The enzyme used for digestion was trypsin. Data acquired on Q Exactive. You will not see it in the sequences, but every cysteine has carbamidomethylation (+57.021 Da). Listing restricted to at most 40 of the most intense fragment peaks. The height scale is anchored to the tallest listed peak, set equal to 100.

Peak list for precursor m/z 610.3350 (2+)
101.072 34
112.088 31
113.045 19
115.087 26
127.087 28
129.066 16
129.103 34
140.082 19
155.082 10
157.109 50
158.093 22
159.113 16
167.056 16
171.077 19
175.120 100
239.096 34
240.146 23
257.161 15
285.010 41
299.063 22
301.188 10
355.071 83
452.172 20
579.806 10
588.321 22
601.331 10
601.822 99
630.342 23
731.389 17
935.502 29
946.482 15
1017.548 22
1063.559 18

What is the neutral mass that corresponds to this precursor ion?
M = (m/z − 1.00728) × 2 = 1218.655 Da.

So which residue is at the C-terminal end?
Arginine, R.

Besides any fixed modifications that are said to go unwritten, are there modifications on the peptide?
Modifications to report: none.

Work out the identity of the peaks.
{"immonium Q": 101.072, "immonium R-NH3": 112.088, "y(1)-H2O": 157.109, "y(1)-NH3": 158.093, "y(1)": 175.120, "y(2)-NH3": 257.161, "parent-H2O++": 601.331, "parent-NH3++": 601.822, "b(5)": 630.342, "b(6)": 731.389, "y(8)": 935.502, "b(8)": 946.482, "y(9)": 1063.559}

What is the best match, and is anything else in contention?
#1 RQTMLTQSVR [0.99]

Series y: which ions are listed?
y1, y8 and y9.

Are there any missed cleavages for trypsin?
1 (after R1).

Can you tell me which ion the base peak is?
The annotation at m/z 175.120 is y(1), which stands for the last residue (R), charge 1+.